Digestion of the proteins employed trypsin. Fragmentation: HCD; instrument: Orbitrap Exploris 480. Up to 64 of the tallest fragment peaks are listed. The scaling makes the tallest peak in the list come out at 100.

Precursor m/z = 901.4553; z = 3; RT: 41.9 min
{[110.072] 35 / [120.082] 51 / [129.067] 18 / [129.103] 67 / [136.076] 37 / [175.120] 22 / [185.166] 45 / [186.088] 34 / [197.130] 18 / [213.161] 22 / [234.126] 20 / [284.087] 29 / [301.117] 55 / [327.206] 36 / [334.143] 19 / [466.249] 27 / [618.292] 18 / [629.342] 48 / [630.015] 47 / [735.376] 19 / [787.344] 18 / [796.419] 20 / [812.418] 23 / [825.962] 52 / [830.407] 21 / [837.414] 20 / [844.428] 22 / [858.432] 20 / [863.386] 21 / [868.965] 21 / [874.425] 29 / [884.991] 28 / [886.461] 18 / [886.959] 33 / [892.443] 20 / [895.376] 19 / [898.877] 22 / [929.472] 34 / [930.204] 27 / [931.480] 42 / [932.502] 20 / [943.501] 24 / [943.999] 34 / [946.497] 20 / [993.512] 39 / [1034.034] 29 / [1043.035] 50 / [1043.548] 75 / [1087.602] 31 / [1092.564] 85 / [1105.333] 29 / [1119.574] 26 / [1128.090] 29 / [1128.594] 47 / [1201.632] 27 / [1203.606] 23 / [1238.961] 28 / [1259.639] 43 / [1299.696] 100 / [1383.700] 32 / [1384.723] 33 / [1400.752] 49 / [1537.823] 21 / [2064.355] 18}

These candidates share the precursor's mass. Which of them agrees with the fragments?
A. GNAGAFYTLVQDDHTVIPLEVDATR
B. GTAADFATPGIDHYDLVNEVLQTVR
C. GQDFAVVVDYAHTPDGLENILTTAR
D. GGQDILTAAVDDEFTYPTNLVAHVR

C (GQDFAVVVDYAHTPDGLENILTTAR). b and y ions matched in the spectrum: 1 for A, 1 for B, 14 for C and 1 for D.

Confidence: 0.99
Peak annotations: {"175.120": "y1", "1087.602": "y10", "1299.696": "y12", "1400.752": "y13", "1537.823": "y14", "886.461": "y16++", "993.512": "y18++", "1043.035": "y19++", "1092.564": "y20++", "1128.090": "y21++", "1201.632": "y22++", "186.088": "b2", "301.117": "b3", "618.292": "b6", "1383.700": "y13-NH3", "796.419": "y15-NH3++", "1034.034": "y19-H2O++", "1119.574": "y21-NH3++", "284.087": "b3-NH3", "334.143": "internal-DFA", "110.072": "H immonium", "120.082": "F immonium", "136.076": "Y immonium", "886.959": "y16++ isotope", "1128.594": "y21++ isotope"}